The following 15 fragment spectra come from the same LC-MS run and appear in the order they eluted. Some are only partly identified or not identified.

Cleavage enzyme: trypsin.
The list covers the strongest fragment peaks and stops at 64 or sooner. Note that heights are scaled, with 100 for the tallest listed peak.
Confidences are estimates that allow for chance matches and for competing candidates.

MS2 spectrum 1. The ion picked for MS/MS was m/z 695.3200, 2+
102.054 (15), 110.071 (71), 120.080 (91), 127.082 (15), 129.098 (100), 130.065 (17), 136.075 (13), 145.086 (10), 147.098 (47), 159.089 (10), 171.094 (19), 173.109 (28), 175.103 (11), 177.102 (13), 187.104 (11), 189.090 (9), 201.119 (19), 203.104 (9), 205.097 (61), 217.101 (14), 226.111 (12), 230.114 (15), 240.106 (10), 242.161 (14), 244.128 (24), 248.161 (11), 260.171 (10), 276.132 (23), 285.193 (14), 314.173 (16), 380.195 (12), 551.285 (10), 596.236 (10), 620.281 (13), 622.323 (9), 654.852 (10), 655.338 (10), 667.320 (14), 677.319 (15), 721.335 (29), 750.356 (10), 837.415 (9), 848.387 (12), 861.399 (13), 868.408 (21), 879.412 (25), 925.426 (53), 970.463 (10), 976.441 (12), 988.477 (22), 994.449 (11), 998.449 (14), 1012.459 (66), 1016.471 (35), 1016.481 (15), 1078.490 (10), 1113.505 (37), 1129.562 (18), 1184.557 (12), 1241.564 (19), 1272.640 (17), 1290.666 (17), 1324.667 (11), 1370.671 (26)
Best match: FGATSGFTNEETK isolated at M+1
Reliability: very high
Other contenders: none
Monoisotopic mass: 1387.6256 Da; Share of listed intensity explained: 34%
Annotated peaks: [(248.161, "y2"), (721.335, "y6"), (868.408, "y7"), (925.426, "y8"), (1012.459, "y9"), (1113.505, "y10"), (1241.564, "y12"), (205.097, "b2"), (276.132, "b3"), (994.449, "y9-H2O"), (177.102, "a2"), (230.114, "internal GAT"), (102.054, "imm E"), (120.080, "imm F")]

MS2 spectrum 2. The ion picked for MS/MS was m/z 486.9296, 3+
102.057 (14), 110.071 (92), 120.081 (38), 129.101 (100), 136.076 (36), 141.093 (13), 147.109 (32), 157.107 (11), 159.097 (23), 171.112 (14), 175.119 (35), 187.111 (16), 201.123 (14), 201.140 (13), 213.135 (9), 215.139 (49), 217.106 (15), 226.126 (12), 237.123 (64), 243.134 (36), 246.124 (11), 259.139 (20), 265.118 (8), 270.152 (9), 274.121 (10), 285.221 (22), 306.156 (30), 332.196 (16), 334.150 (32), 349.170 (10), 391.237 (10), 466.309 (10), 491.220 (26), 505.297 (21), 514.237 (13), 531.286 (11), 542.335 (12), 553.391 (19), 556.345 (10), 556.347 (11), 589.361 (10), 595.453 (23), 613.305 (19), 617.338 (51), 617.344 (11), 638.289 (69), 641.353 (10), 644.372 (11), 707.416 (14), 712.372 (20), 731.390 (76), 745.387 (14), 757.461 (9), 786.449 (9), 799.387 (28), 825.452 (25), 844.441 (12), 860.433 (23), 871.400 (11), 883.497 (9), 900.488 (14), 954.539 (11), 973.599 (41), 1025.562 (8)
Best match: TYPATVLVVSHDR isolated at M+1
Reliability: high
Other contenders: none
Monoisotopic mass: 1456.7674 Da; Share of listed intensity explained: 22%
Annotated peaks: [(175.119, "y1"), (514.237, "y4"), (613.305, "y5"), (712.372, "y6"), (825.452, "y7"), (265.118, "b2"), (157.107, "y1-H2O"), (237.123, "a2"), (110.071, "imm H"), (136.076, "imm Y")]

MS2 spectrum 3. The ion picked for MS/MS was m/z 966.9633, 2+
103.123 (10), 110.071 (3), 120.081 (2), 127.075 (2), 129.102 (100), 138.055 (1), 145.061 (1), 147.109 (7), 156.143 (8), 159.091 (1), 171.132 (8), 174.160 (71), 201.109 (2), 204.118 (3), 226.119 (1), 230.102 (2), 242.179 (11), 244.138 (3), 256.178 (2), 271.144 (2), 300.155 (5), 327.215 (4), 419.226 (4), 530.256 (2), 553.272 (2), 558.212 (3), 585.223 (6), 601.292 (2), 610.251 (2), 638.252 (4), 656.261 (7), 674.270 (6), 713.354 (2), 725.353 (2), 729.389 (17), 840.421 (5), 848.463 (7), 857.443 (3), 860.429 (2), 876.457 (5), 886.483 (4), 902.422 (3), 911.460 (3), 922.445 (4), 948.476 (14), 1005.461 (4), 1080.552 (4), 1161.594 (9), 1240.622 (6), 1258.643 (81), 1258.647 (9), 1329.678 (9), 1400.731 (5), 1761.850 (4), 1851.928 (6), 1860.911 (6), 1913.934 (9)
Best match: GN(+0.98)GSSGAAAPPTSFPNVSQGK isolated at M+1
Reliability: high
Other contenders: none
Monoisotopic mass: 1930.9021 Da; Share of listed intensity explained: 49%
Annotated peaks: [(419.226, "y4"), (729.389, "y7"), (876.457, "y8"), (1161.594, "y11"), (1258.643, "y12"), (1329.678, "y13"), (674.270, "b9"), (129.102, "y1-H2O"), (1240.622, "y12-H2O"), (585.223, "b8-H2O"), (656.261, "b9-H2O"), (145.061, "a2"), (120.081, "imm F")]

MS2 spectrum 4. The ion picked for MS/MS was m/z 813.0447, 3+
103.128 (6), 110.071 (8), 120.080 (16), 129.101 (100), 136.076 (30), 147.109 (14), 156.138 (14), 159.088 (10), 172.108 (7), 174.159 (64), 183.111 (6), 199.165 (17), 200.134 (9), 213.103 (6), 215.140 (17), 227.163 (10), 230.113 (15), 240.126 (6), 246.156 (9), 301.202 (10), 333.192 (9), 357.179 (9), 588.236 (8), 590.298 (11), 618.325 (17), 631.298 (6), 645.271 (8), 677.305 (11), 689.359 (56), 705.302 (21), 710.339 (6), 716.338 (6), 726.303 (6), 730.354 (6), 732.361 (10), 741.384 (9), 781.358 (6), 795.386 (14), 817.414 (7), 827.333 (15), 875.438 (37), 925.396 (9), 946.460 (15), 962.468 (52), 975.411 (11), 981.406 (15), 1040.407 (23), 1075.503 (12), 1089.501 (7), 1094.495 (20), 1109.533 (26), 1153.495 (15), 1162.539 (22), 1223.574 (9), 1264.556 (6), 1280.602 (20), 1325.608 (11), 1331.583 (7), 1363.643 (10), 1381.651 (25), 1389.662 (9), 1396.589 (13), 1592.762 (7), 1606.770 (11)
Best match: QASGFDHTPGLYSEEQVEQWK isolated at M+1
Reliability: high
Other contenders: none
Monoisotopic mass: 2435.1030 Da; Share of listed intensity explained: 38%
Annotated peaks: [(333.192, "y2"), (590.298, "y4"), (689.359, "y5"), (817.414, "y6"), (946.460, "y7"), (1075.503, "y8"), (1162.539, "y9"), (1325.608, "y10"), (1592.762, "y13"), (129.101, "y1-H2O"), (588.236, "b6-H2O"), (827.333, "b8-NH3"), (981.406, "b10-NH3"), (1094.495, "b11-NH3"), (172.108, "a2"), (357.179, "internal EQV"), (110.071, "imm H"), (120.080, "imm F"), (136.076, "imm Y")]

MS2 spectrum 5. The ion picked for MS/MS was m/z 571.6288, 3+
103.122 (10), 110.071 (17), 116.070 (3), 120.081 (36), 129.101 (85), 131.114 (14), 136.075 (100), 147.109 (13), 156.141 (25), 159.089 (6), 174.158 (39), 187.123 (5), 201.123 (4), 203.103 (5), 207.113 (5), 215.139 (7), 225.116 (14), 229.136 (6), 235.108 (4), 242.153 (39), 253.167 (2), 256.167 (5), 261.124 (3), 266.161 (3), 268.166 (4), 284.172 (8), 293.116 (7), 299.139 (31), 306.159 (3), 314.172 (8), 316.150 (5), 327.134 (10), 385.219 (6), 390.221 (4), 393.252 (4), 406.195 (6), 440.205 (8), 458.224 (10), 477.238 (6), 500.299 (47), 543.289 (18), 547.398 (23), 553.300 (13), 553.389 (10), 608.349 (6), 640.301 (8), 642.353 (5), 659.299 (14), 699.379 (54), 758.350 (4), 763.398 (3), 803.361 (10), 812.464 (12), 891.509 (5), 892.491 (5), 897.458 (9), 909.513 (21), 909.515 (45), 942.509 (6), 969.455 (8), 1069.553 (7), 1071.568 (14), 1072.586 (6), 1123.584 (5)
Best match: YYELAYPIGVSATHK isolated at M+1
Reliability: very high
Other contenders: none
Monoisotopic mass: 1710.8617 Da; Share of listed intensity explained: 49%
Annotated peaks: [(284.172, "y2"), (385.219, "y3"), (543.289, "y5"), (642.353, "y6"), (699.379, "y7"), (812.464, "y8"), (909.515, "y9"), (1072.586, "y10"), (327.134, "b2"), (640.301, "b5"), (803.361, "b6"), (129.101, "y1-H2O"), (266.161, "y2-H2O"), (891.509, "y9-H2O"), (892.491, "y9-NH3"), (299.139, "a2"), (268.166, "internal PIG"), (314.172, "internal ELA"), (406.195, "internal YEL"), (477.238, "internal YELA"), (110.071, "imm H"), (136.075, "imm Y")]

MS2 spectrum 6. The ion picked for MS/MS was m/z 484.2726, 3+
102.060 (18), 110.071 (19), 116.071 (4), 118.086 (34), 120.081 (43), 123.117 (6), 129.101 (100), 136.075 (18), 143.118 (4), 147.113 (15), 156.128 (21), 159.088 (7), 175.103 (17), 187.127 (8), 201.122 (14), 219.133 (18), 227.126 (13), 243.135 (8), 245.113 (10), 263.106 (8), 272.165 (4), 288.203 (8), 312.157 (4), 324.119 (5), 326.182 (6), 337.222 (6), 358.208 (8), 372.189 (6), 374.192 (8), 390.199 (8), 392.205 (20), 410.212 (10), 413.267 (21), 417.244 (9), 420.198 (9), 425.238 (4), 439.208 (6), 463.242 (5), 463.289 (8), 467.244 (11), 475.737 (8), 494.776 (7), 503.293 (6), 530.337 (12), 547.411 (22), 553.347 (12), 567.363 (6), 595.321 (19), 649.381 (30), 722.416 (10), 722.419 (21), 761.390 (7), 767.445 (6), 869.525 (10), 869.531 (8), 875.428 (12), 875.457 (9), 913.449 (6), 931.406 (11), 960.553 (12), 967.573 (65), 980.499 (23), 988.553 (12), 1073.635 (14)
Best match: KVAGFKDEILETV isolated at M+2
Reliability: high
Other contenders: none
Monoisotopic mass: 1447.7922 Da; Share of listed intensity explained: 17%
Annotated peaks: [(118.086, "y1"), (219.133, "y2"), (503.293, "b5"), (875.457, "b8"), (988.553, "b9"), (494.776, "b9²⁺"), (201.122, "y2-H2O"), (960.553, "a9"), (120.081, "imm F")]

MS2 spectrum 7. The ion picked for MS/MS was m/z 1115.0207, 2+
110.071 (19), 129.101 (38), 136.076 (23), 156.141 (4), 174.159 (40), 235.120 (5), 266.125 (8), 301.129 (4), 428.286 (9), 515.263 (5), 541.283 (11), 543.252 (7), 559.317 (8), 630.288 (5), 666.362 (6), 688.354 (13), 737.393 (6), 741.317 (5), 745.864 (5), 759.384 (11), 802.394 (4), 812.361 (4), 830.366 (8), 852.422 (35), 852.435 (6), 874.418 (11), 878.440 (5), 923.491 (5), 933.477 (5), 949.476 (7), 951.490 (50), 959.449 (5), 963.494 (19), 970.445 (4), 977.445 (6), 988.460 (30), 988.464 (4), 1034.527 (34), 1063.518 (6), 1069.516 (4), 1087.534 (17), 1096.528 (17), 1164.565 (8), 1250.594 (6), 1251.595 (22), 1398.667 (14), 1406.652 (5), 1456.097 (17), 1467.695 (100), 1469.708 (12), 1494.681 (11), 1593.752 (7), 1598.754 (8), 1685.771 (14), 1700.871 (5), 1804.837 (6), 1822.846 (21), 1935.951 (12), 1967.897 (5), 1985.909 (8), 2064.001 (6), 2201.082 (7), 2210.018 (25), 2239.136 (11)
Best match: ELYHSEAFSTNFQDLEAAR isolated at M+1
Reliability: very high
Other contenders: none
Monoisotopic mass: 2227.0182 Da; Share of listed intensity explained: 27%
Annotated peaks: [(559.317, "y5"), (802.394, "y7"), (949.476, "y8"), (1063.518, "y9"), (1164.565, "y10"), (1251.595, "y11"), (1398.667, "y12"), (1469.708, "y13"), (1598.754, "y14"), (1685.771, "y15"), (1822.846, "y16"), (1985.909, "y17"), (543.252, "b4"), (630.288, "b5"), (830.366, "b7"), (977.445, "b8"), (1804.837, "y16-H2O"), (1967.897, "y17-H2O"), (741.317, "b6-H2O"), (812.361, "b7-H2O"), (515.263, "a4"), (110.071, "imm H"), (136.076, "imm Y")]

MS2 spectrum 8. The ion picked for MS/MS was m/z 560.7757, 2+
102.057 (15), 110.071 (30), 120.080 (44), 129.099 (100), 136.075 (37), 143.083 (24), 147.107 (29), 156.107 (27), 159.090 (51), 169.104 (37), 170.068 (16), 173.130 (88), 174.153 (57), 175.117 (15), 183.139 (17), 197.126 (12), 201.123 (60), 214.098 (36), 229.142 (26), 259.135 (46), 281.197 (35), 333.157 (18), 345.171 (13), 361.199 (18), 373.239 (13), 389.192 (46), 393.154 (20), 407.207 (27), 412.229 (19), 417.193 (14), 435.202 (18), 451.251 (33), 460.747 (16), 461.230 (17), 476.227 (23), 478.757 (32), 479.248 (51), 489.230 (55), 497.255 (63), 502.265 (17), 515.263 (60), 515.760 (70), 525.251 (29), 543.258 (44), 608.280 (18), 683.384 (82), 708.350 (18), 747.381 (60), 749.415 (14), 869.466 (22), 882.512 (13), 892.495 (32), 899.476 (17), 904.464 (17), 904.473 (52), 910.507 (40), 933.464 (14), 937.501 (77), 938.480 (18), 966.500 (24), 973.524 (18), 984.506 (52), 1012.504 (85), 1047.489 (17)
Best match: WWGLTPM(+15.99)GR isolated at M+1
Reliability: low
Other contenders: WWGLTP(+15.99)MGR isolated at M+1 (very low)
Localization is not certain.
Annotated peaks under the best match: [(175.117, "y1"), (476.227, "y4"), (747.381, "y7"), (933.464, "y8"), (412.229, "y4-CH4SO"), (683.384, "y7-CH4SO"), (869.466, "y8-CH4SO"), (525.251, "b4-H2O"), (345.171, "a2"), (159.090, "imm W")]

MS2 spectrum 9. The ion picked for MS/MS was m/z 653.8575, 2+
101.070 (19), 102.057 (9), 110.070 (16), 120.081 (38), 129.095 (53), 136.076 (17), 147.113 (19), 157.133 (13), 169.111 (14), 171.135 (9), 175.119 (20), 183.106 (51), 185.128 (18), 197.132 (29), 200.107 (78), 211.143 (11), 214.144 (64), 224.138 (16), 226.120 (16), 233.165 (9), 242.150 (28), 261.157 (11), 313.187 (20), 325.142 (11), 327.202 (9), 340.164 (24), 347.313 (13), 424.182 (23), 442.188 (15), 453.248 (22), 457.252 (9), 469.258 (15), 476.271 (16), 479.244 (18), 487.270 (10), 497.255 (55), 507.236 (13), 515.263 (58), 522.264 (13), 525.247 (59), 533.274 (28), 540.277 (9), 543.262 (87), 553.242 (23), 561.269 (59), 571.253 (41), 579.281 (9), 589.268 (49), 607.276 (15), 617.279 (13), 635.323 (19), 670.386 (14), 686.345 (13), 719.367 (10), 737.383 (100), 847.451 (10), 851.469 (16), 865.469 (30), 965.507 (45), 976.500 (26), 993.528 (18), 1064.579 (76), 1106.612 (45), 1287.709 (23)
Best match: AQLQEFLTDLK isolated at M+1
Reliability: very high
Other contenders: none
Monoisotopic mass: 1304.6976 Da; Share of listed intensity explained: 18%
Annotated peaks: [(147.113, "y1"), (476.271, "y4"), (865.469, "y7"), (993.528, "y8"), (1106.612, "y9"), (200.107, "b2"), (313.187, "b3"), (847.451, "y7-H2O"), (976.500, "y8-NH3"), (101.070, "imm Q"), (120.081, "imm F")]

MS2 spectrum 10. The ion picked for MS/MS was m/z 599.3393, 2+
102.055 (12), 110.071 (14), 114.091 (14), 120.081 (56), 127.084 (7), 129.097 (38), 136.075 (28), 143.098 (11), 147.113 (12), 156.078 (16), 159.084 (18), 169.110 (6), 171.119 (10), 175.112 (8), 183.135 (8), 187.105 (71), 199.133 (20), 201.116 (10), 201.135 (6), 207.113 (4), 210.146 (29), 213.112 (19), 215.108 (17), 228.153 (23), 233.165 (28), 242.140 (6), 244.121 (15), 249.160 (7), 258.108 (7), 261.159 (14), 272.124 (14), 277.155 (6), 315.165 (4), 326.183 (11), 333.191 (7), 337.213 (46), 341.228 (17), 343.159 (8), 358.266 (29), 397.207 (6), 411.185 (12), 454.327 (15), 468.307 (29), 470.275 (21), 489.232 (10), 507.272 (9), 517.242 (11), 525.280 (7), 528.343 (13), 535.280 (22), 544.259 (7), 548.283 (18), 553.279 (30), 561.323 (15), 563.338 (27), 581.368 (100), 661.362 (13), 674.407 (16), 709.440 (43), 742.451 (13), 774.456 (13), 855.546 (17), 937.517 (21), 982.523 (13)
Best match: FLYLISQWK
Reliability: high
Other contenders: none
Monoisotopic mass: 1196.6594 Da; Share of listed intensity explained: 18%
Annotated peaks: [(147.113, "y1"), (333.191, "y2"), (548.283, "y4"), (661.362, "y5"), (774.456, "y6"), (937.517, "y7"), (261.159, "b2"), (233.165, "a2"), (120.081, "imm F"), (136.075, "imm Y")]

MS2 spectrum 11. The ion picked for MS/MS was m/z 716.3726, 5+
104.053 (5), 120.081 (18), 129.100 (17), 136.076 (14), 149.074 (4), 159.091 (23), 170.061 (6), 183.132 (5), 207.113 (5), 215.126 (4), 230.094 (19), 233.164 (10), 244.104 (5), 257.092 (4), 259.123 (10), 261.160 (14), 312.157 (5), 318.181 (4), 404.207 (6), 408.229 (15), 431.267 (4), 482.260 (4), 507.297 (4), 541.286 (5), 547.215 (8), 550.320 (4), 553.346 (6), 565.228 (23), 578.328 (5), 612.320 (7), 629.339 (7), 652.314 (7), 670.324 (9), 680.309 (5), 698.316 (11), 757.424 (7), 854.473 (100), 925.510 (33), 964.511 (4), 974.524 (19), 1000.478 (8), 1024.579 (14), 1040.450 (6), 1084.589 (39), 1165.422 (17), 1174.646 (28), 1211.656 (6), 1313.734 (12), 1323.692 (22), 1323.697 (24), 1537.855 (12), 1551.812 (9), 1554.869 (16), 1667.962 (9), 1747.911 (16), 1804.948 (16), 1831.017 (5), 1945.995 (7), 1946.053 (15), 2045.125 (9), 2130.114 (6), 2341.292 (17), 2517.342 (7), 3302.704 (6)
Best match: WSFEDVEVKDPSLVDYIQITKPIYVAHTAGR isolated at M+1
Reliability: high
Other contenders: none
Monoisotopic mass: 3575.8300 Da; Share of listed intensity explained: 24%
Annotated peaks: [(541.286, "y5"), (612.320, "y6"), (1084.589, "y10"), (1313.734, "y12"), (1554.869, "y14"), (1667.962, "y15"), (1831.017, "y16"), (1946.053, "y17"), (2045.125, "y18"), (1537.855, "y14-NH3"), (964.511, "y17-H2O²⁺"), (120.081, "imm F"), (136.076, "imm Y"), (159.091, "imm W")]

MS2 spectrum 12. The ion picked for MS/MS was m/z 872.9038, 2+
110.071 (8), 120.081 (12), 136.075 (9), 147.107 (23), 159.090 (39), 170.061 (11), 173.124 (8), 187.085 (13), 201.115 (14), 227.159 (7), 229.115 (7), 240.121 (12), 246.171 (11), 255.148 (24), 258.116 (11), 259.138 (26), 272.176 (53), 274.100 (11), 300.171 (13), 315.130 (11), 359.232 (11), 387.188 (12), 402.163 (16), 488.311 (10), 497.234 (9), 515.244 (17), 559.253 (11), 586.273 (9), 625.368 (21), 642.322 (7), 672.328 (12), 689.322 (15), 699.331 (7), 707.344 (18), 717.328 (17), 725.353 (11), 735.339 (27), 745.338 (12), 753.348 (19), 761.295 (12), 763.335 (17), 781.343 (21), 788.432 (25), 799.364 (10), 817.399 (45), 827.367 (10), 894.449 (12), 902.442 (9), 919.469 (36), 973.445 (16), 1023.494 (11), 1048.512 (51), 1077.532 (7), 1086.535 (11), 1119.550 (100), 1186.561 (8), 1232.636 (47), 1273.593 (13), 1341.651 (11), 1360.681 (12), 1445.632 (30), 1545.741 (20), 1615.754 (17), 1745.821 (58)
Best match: WLGDSYESFEWLGR
Reliability: high
Other contenders: none
Monoisotopic mass: 1743.7893 Da; Share of listed intensity explained: 18%
Annotated peaks: [(894.449, "y7"), (1023.494, "y8"), (1186.561, "y9"), (1273.593, "y10"), (1445.632, "y12"), (300.171, "b2"), (559.253, "b5"), (272.176, "a2"), (120.081, "imm F"), (136.075, "imm Y"), (159.090, "imm W")]

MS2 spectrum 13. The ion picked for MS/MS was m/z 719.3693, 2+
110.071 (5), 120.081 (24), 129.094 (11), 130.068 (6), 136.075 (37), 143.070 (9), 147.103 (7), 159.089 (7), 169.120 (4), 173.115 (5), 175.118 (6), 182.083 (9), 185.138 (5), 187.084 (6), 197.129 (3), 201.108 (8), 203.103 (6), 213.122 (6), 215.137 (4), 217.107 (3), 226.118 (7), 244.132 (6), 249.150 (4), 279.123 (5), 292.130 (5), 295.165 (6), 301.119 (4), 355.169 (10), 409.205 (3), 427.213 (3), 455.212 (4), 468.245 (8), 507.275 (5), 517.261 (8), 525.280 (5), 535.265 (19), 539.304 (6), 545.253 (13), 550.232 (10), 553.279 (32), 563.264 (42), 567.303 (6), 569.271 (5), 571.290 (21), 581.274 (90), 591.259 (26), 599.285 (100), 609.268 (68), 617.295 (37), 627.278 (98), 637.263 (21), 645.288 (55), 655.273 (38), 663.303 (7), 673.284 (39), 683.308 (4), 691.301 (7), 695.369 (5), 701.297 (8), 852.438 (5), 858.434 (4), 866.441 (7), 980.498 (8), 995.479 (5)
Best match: no reliable match

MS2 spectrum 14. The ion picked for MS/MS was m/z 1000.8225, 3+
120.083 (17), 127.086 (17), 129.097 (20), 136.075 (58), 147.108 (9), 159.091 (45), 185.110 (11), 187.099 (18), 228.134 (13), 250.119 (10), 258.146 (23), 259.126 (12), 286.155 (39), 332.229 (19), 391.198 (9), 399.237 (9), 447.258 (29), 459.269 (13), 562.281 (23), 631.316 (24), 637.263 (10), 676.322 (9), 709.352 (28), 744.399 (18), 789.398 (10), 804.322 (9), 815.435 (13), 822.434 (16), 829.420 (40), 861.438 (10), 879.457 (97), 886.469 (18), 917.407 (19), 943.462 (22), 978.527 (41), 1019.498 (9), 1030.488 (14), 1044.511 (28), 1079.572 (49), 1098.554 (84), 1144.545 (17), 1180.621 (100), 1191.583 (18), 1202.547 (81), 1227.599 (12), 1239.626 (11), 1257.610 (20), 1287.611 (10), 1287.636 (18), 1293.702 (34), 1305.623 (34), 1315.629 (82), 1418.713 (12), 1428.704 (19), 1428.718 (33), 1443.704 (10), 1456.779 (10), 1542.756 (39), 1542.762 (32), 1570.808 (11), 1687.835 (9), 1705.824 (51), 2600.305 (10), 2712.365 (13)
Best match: IIDGYQVETPDYWLNFTNPWEIER isolated at M+2
Reliability: high
Other contenders: none
Monoisotopic mass: 2997.4185 Da; Share of listed intensity explained: 28%
Annotated peaks: [(829.420, "y6"), (943.462, "y7"), (1044.511, "y8"), (1191.583, "y9"), (1305.623, "y10"), (1418.713, "y11"), (562.281, "b5"), (1019.498, "b9"), (286.155, "y2-H2O"), (399.237, "y3-H2O"), (1287.611, "y10-H2O"), (1098.554, "b10-H2O"), (391.198, "internal YQV"), (120.083, "imm F"), (136.075, "imm Y"), (159.091, "imm W")]

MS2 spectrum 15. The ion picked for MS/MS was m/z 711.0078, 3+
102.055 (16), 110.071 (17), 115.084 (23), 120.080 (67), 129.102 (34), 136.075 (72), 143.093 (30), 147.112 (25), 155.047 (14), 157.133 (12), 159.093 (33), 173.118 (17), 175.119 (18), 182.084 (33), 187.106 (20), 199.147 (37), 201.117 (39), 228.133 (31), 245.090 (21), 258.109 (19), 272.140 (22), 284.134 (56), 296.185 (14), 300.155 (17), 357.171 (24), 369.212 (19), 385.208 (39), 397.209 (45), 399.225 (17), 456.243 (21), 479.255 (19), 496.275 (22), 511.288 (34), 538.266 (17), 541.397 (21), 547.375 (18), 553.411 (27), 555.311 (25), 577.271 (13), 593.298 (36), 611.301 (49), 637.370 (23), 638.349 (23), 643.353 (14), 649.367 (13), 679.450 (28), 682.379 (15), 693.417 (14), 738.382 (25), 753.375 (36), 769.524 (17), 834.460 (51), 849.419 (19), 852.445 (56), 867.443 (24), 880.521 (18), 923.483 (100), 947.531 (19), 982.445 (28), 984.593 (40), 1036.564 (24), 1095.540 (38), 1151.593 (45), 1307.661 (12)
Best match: GYDELMNLVLDETVEYAR isolated at M+1
Reliability: moderate
Other contenders: none
Annotated peaks: [(175.119, "y1"), (538.266, "y4"), (738.382, "y6"), (982.445, "y8"), (1095.540, "y9"), (1307.661, "y11"), (849.419, "y7-H2O"), (102.055, "imm E"), (136.075, "imm Y")]